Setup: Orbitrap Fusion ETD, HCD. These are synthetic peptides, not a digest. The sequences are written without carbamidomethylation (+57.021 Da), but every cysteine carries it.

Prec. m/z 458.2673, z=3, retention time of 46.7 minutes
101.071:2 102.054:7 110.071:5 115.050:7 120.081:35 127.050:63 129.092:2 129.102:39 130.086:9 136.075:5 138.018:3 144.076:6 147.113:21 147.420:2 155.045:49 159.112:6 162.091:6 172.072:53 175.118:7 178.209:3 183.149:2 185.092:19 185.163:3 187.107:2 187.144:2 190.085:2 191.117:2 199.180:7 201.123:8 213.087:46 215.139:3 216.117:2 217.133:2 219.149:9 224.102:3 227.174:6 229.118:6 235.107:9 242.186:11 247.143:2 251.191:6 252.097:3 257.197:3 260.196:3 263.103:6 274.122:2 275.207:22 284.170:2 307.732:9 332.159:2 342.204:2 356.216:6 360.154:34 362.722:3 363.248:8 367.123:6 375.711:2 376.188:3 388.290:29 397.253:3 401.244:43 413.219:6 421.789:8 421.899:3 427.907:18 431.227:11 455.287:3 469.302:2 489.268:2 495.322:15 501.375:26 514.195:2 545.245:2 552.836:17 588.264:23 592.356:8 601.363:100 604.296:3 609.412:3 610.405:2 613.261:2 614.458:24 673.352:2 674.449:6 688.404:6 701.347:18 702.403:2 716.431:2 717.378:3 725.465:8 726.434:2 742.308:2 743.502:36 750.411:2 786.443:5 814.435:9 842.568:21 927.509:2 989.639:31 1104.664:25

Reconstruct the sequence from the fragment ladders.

The precursor, m/z 458.2673 with charge state 3+, has neutral mass 1371.780 Da.

y ladder (C-terminus first), start = water + proton (19.018):
y1 147.113: +128.095 = K
y2 275.207: +128.094 = K
y3 388.290: +113.083 = L/I
y4 501.375: +113.085 = L/I
y5 614.458: +113.083 = L/I
y6 743.502: +129.044 = E
y7 842.568: +99.066 = V
y8 989.639: +147.071 = F
y9 1104.664: +115.025 = D
Mass difference, last y ion to MH+: 268.12 = a gap of unknown composition

Partial sequence: [268.12 Da]DFVELLLKK. I and L are not distinguished.

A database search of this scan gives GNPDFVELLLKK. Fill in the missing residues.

Gap 268.12 -> GNP (268.117)
Calculated mass 1371.776 Da; observed 1371.780 Da.

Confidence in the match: very strong
Annotated peaks: 147.113 = y1, 275.207 = y2, 388.290 = y3, 501.375 = y4, 251.191 = y4 2+, 614.458 = y5, 307.732 = y5 2+, 743.502 = y6, 842.568 = y7, 421.789 = y7 2+, 989.639 = y8, 495.322 = y8 2+, 1104.664 = y9, 552.836 = y9 2+, 601.363 = y10 2+, 401.244 = y10 3+, 172.072 = b2, 129.102 = y1-H2O, 130.086 = y1-NH3, 257.197 = y2-H2O, 363.248 = y6-H2O 2+, 592.356 = y10-H2O 2+, 155.045 = b2-NH3, 252.097 = b3-NH3, 367.123 = b4-NH3, 514.195 = b5-NH3, 613.261 = b6-NH3, 742.308 = b7-NH3, 144.076 = a2, 185.092 = PD-CO internal, 199.180 = LL-CO internal, 201.123 = VE-CO internal, 213.087 = PD internal, 219.149 = FV-CO internal, 227.174 = LL internal, 229.118 = VE internal, 235.107 = DF-CO internal, 242.186 = LK internal, 247.143 = FV internal, 263.103 = DF internal, 342.204 = VEL internal, 356.216 = ELL internal, 360.154 = PDF internal, 376.188 = FVE internal, 455.287 = VELL internal, 469.302 = ELLL internal, 489.268 = FVEL internal, 588.264 = PDFVE internal, 701.347 = PDFVEL internal, 102.054 = immonium E, 120.081 = immonium F